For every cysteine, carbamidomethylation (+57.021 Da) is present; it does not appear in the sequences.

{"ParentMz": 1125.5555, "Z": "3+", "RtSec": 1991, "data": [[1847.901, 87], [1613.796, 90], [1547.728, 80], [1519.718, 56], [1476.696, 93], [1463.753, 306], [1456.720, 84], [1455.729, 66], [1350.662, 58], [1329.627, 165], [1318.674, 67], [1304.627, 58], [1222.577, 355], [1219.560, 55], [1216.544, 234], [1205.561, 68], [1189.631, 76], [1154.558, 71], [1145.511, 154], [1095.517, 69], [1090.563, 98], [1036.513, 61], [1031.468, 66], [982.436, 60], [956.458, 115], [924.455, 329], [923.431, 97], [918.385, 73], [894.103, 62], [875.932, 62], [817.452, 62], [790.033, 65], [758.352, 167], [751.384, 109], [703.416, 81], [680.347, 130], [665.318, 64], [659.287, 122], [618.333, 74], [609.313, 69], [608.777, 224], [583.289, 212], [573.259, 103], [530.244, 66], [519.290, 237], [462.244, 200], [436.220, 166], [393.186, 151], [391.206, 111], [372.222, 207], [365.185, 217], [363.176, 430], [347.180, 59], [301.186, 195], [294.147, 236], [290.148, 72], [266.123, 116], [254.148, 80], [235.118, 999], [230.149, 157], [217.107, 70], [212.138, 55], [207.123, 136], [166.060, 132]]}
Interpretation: IKPHQVFAAGDLADPHGTHEVCLNAIFAAM[+15.9949]K
Estimated probability: 90%
Modifications: oxidation on M30
Formula: C150H232N42O43S2
Theoretical neutral mass: 3373.6700 Da
Matched intensity: 36%
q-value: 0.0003
Source protein: Glucosamine-6-phosphate deaminase (nagB, A5FB65)
Location: 540-570
Species: Flavobacterium johnsoniae
Observed mass: 3373.645 Da
Fragment assignments: y2-CH4SO 230.15, y2 294.15, y3-CH4SO 301.19, y3 365.19, y4-CH4SO 372.22, y4 436.22, y5-CH4SO 519.29, y5 583.29, b6 703.42, y8-CH4SO 817.45, y17-CH4SO^2 924.46, y17^2 956.46, y10-CH4SO 1090.56, y10 1154.56, y11-CH4SO 1189.63, b24^2 1304.63, y12-CH4SO 1318.67, y13-CH4SO 1455.73, b14 1463.75, y13 1519.72, y15-CH4SO 1613.80, y17-CH4SO 1847.90

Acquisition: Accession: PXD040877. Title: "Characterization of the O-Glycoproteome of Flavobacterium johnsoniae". The sample originates from Flavobacterium johnsoniae UW101. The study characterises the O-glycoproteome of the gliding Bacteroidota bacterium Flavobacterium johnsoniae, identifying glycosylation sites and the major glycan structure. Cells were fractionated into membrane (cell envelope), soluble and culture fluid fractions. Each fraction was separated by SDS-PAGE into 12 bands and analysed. Experimental condition: strain: UW101; material: soluble fraction; extract: SDS-PAGE gel bands, trypsin digest. The proteins underwent trypsin digestion. These spectra were measured on Orbitrap Fusion Lumos.